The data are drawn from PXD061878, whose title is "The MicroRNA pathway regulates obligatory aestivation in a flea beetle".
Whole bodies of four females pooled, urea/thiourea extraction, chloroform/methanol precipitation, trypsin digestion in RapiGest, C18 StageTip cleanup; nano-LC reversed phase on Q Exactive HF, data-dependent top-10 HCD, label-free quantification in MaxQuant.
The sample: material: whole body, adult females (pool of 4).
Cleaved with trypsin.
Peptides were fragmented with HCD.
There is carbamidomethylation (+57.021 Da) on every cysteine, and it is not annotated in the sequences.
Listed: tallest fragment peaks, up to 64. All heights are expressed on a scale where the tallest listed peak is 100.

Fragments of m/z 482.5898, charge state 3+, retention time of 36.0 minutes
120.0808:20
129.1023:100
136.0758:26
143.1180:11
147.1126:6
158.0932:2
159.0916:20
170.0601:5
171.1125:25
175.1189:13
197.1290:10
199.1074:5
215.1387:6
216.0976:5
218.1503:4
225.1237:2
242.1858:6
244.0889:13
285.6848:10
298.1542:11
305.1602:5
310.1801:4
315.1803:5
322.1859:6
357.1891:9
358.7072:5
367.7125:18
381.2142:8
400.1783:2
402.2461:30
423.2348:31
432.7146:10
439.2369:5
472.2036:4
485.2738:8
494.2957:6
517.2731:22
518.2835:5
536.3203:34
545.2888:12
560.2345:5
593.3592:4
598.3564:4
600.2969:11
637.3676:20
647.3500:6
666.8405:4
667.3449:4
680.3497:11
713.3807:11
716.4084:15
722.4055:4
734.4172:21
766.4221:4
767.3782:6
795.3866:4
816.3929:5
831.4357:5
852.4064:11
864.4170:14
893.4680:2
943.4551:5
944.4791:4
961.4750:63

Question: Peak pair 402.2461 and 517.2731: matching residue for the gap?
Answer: The distance between the peaks is 115.0270, which fits the residue mass of aspartate (D), 115.0269.

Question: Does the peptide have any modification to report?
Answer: No, nothing to report.

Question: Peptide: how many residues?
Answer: The peptide is 13 residues long.

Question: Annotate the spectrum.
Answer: 136.08 Imm-Y | 143.12 a2 | 158.09 y1-NH3 | 159.09 Imm-W | 171.11 b2 | 175.12 y1 | 357.19 b3 | 402.25 y4 | 432.71 y8 2+ | 517.27 y5 | 545.29 y10 2+ | 560.23 internal PPSYD | 666.84 y12 2+ | 667.34 y12 2+ iso1 | 766.42 b7 | 767.38 y7 | 864.42 y8 | 943.46 y9-H2O | 961.48 y9

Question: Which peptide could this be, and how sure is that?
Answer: LGWKPPSYDGGLR - almost certain, 99%

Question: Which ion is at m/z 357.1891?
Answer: At m/z 357.1891: b3, corresponding to the first 3 residues (LGW), charge 1+.

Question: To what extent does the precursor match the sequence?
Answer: The m/z calculates to 482.5894, so the error is +0.9 ppm.